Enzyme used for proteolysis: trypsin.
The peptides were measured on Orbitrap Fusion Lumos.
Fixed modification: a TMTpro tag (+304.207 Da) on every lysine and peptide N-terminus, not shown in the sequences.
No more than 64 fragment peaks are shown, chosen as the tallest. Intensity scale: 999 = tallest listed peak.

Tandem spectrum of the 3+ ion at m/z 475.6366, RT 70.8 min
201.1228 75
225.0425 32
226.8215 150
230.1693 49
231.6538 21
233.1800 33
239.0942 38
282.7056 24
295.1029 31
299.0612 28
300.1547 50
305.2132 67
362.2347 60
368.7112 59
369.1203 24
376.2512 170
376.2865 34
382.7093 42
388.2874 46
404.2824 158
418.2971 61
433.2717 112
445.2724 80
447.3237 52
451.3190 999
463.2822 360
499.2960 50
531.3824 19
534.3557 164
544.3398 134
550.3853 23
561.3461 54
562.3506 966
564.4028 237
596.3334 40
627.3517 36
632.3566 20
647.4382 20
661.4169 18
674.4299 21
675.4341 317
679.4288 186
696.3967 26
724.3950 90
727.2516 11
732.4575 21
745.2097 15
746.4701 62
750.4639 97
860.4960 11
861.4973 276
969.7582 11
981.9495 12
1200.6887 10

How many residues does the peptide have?
8 residues in total.

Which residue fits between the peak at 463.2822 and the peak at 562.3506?
The residue mass of valine (V) is 99.0684, which matches the gap of 99.0684.

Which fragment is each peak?
y2++	282.7056
internal LAD	300.1547
cleaved tag	305.2132
b1	376.2512
b2-H2O	445.2724
y1	451.3190
b2	463.2822
a3	534.3557
b3-H2O	544.3398
b3	562.3506
y2	564.4028
a4	647.4382
y3-H2O	661.4169
b4	675.4341
y3	679.4288
y4-H2O	732.4575
b5	746.4701
y4	750.4639
b6	861.4973

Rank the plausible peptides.
ASVLADIK
Probability: 0.99

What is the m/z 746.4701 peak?
That peak, m/z 746.4701, is b5: the first 5 residues (ASVLA), charge 1+.

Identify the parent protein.
DUF1585 domain-containing protein (Bd2532, Q6MK78), residues 385 to 392.